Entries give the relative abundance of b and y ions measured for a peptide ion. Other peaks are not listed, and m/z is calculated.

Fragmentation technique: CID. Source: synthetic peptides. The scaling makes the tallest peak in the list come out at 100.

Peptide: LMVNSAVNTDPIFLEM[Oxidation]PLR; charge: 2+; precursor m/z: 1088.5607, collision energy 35
344.2002 | 1 [b3]
385.2558 | 16 [y3]
458.2432 | 4 [b4]
532.2912 | 23 [y4]
545.2752 | 3 [b5]
566.3152 | 1 [y9^2]
616.3123 | 15 [b6]
661.3338 | 27 [y5]
674.3525 | 1 [y11^2]
715.3807 | 19 [b7]
731.3740 | 1 [y12^2]
774.4178 | 40 [y6]
816.4267 | 2 [y14^2]
829.4236 | 10 [b8]
916.9642 | 6 [y16^2]
921.4863 | 59 [y7]
930.4713 | 12 [b9]
966.4984 | 18 [y17^2]
1034.5703 | 7 [y8]
1045.4983 | 54 [b10]
1131.6230 | 100 [y9]
1142.5510 | 2 [b11]
1246.6500 | 49 [y10]
1255.6351 | 20 [b12]
1347.6978 | 36 [y11]
1402.7035 | 13 [b13]
1461.7406 | 88 [y12]
1515.7876 | 11 [b14]
1560.8091 | 36 [y13]
1631.8462 | 8 [y14]
1644.8302 | 10 [b15]
1718.8782 | 9 [y15]
1791.8656 | 10 [b16]
1832.9211 | 1 [y16]
1888.9183 | 1 [b17]

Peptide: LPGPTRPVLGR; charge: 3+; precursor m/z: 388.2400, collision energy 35
173.1159 | 1 [y3^2]
175.1190 | 1 [y1]
211.1441 | 7 [b2]
232.1404 | 1 [y2]
268.1656 | 1 [b3]
271.1765 | 1 [y5^2]
311.6872 | 1 [b6^2]
345.2245 | 1 [y3]
349.2270 | 1 [y6^2]
360.2136 | 1 [b7^2]
365.2183 | 1 [b4]
399.7509 | 3 [y7^2]
409.7478 | 1 [b8^2]
444.2929 | 1 [y4]
448.2773 | 13 [y8^2]
466.2660 | 1 [b5]
466.2898 | 1 [b9^2]
476.7880 | 100 [y9^2]
494.8005 | 1 [b10^2]
525.3143 | 50 [y10^2]
541.3456 | 1 [y5]
622.3671 | 1 [b6]
697.4468 | 1 [y6]

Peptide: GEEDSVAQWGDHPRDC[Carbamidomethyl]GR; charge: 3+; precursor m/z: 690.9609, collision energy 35
232.1404 | 1 [y2]
254.1026 | 1 [y4^2]
316.1139 | 3 [b3]
332.1532 | 1 [y5^2]
380.6796 | 10 [y6^2]
392.1711 | 10 [y3]
431.1409 | 5 [b4]
449.2090 | 30 [y7^2]
506.7225 | 3 [y8^2]
507.1980 | 3 [y4]
518.1729 | 4 [b5]
535.2332 | 14 [y9^2]
617.2413 | 10 [b6]
656.2654 | 2 [b12^2]
663.2991 | 3 [y5]
727.8207 | 100 [y12^2]
760.3519 | 1 [y6]
777.3549 | 27 [y13^2]
782.8424 | 1 [b14^2]
816.3370 | 3 [b8]
820.8710 | 31 [y14^2]
840.3558 | 5 [b15^2]
878.3845 | 33 [y15^2]
897.4108 | 9 [y7]
920.3712 | 1 [b16^2]
942.9057 | 28 [y16^2]
1002.4163 | 3 [b9]
1007.4270 | 1 [y17^2]
1012.4377 | 1 [y8]
1059.4377 | 1 [b10]
1069.4592 | 1 [y9]
1174.4647 | 1 [b11]
1311.5237 | 2 [b12]

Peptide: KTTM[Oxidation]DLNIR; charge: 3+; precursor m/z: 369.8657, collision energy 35
144.6051 | 1 [y2^2]
166.1024 | 1 [b3^2]
175.1190 | 6 [y1]
201.6266 | 5 [y3^2]
230.1499 | 4 [b2]
239.6201 | 5 [b4^2]
258.1686 | 4 [y4^2]
288.2030 | 16 [y2]
297.1336 | 8 [b5^2]
315.6821 | 3 [y5^2]
331.1976 | 4 [b3]
353.6756 | 47 [b6^2]
389.1998 | 2 [y6^2]
402.2459 | 100 [y3]
410.6971 | 8 [b7^2]
439.7237 | 1 [y7^2]
467.2391 | 3 [b8^2]
478.2330 | 3 [b4]
490.2475 | 3 [y8^2]
515.3300 | 14 [y4]
593.2599 | 32 [b5]
630.3569 | 3 [y5]
706.3440 | 1 [b6]
820.3869 | 1 [b7]

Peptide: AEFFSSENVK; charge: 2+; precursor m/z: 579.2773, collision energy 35
201.0870 | 25 [b2]
246.1812 | 3 [y2]
332.1690 | 1 [y6^2]
348.1554 | 32 [b3]
360.2242 | 8 [y3]
479.2375 | 85 [y8^2]
489.2667 | 11 [y4]
495.2238 | 25 [b4]
543.7587 | 4 [y9^2]
576.2988 | 1 [y5]
582.2559 | 1 [b5]
663.3308 | 96 [y6]
669.2878 | 4 [b6]
798.3304 | 4 [b7]
810.3992 | 79 [y7]
912.3734 | 3 [b8]
957.4677 | 100 [y8]
1011.4418 | 11 [b9]
1086.5103 | 1 [y9]

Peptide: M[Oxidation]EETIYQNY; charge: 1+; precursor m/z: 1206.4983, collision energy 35
406.1279 | 36 [b3]
424.1827 | 10 [y3]
507.1755 | 23 [b4]
587.2460 | 64 [y4]
620.2596 | 60 [b5]
700.3301 | 18 [y5]
783.3229 | 75 [b6]
801.3777 | 26 [y6]
911.3815 | 77 [b7]
930.4203 | 15 [y7]
1025.4244 | 100 [b8]
1059.4629 | 1 [y8]

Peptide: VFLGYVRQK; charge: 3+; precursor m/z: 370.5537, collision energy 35
138.0893 | 1 [y2^2]
147.1128 | 1 [y1]
216.1399 | 1 [y3^2]
247.1441 | 11 [b2]
265.6741 | 1 [y4^2]
275.1714 | 1 [y2]
347.2057 | 1 [y5^2]
360.2282 | 1 [b3]
375.7165 | 1 [y6^2]
417.2496 | 1 [b4]
418.2449 | 1 [b7^2]
432.2585 | 100 [y7^2]
482.2742 | 1 [b8^2]
505.7927 | 20 [y8^2]
530.3409 | 1 [y4]
580.3130 | 1 [b5]
679.3813 | 1 [b6]
693.4042 | 1 [y5]
750.4257 | 1 [y6]
835.4825 | 1 [b7]

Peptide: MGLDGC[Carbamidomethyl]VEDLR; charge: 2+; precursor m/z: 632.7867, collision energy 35
189.0692 | 7 [b2]
288.2030 | 88 [y2]
302.1533 | 20 [b3]
316.1741 | 2 [y5^2]
396.1895 | 1 [y6^2]
403.2299 | 24 [y3]
417.1802 | 41 [b4]
424.7002 | 2 [y7^2]
474.2017 | 7 [b5]
482.2137 | 5 [y8^2]
532.2725 | 41 [y4]
538.7557 | 35 [y9^2]
567.2664 | 23 [y10^2]
631.3409 | 1 [y5]
634.2324 | 1 [b6]
733.3008 | 16 [b7]
791.3716 | 25 [y6]
848.3931 | 100 [y7]
862.3433 | 13 [b8]
963.4200 | 89 [y8]
977.3703 | 85 [b9]
1076.5040 | 8 [y9]
1090.4543 | 7 [b10]
1133.5255 | 18 [y10]

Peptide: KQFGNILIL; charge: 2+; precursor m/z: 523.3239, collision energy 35
231.1290 | 1 [b4^2]
245.1860 | 13 [y2]
257.1608 | 1 [b2]
288.1505 | 1 [b5^2]
344.6925 | 1 [b6^2]
358.2700 | 3 [y3]
401.2345 | 16 [b7^2]
404.2292 | 1 [b3]
457.7766 | 100 [b8^2]
461.2507 | 1 [b4]
471.3541 | 2 [y4]
575.2936 | 2 [b5]
585.3970 | 1 [y5]
642.4185 | 1 [y6]
688.3777 | 10 [b6]
789.4869 | 2 [y7]
801.4617 | 43 [b7]
914.5458 | 18 [b8]
917.5455 | 1 [y8]

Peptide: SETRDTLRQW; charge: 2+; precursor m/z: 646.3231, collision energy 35
205.0972 | 1 [y1]
217.0819 | 1 [b2]
295.1324 | 1 [b5^2]
318.1296 | 1 [b3]
333.1557 | 1 [y2]
352.1979 | 1 [y5^2]
402.1983 | 1 [b7^2]
474.2307 | 3 [b4]
480.2489 | 19 [b8^2]
489.2568 | 5 [y3]
538.2858 | 100 [y8^2]
544.2782 | 10 [b9^2]
589.2576 | 16 [b5]
602.3409 | 4 [y4]
690.3053 | 2 [b6]
703.3886 | 17 [y5]
803.3893 | 4 [b7]
818.4155 | 7 [y6]
959.4905 | 1 [b8]
974.5167 | 1 [y7]
1075.5643 | 1 [y8]
1087.5491 | 1 [b9]

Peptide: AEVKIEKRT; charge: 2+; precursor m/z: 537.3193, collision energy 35
201.0870 | 32 [b2]
267.1557 | 1 [y4^2]
271.1708 | 1 [b5^2]
276.1666 | 1 [y2]
300.1554 | 17 [b3]
387.7452 | 6 [y6^2]
404.2616 | 1 [y3]
428.2504 | 6 [b4]
437.2794 | 100 [y7^2]
477.7902 | 25 [b8^2]
501.8008 | 12 [y8^2]
541.3344 | 1 [b5]
646.3882 | 1 [y5]
670.3770 | 1 [b6]
774.4832 | 20 [y6]
798.4720 | 1 [b7]
873.5516 | 16 [y7]
954.5731 | 3 [b8]
1002.5942 | 1 [y8]

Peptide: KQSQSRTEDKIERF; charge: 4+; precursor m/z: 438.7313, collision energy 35
129.0840 | 7 [b2^2]
166.0863 | 1 [y1]
226.1186 | 4 [y3^2]
239.1330 | 2 [b6^3]
257.1608 | 1 [b2]
280.1454 | 1 [b5^2]
282.6606 | 30 [y4^2]
312.8310 | 1 [y7^3]
315.8298 | 1 [b8^3]
322.1874 | 8 [y2]
344.1928 | 1 [b3]
346.5136 | 26 [y8^3]
346.7081 | 26 [y5^2]
354.1721 | 1 [b9^3]
358.1959 | 2 [b6^2]
404.2216 | 62 [y6^2]
408.7198 | 1 [b7^2]
427.5580 | 2 [y10^3]
434.5651 | 1 [b11^3]
451.2299 | 46 [y3]
470.2442 | 2 [y11^3]
472.2514 | 1 [b4]
473.2411 | 18 [b8^2]
477.5793 | 1 [b12^3]
499.2548 | 46 [y12^3]
519.2667 | 4 [y8^2]
530.7545 | 34 [b9^2]
541.9410 | 100 [y13^3]
559.2834 | 1 [b5]
564.3140 | 43 [y4]
594.8020 | 31 [b10^2]
597.3173 | 1 [y9^2]
640.8333 | 4 [y10^2]
692.4090 | 1 [y5]
704.8626 | 3 [y11^2]
715.8654 | 1 [b12^2]
748.3786 | 2 [y12^2]
807.4359 | 1 [y6]
945.4749 | 1 [b8]
1060.5018 | 1 [b9]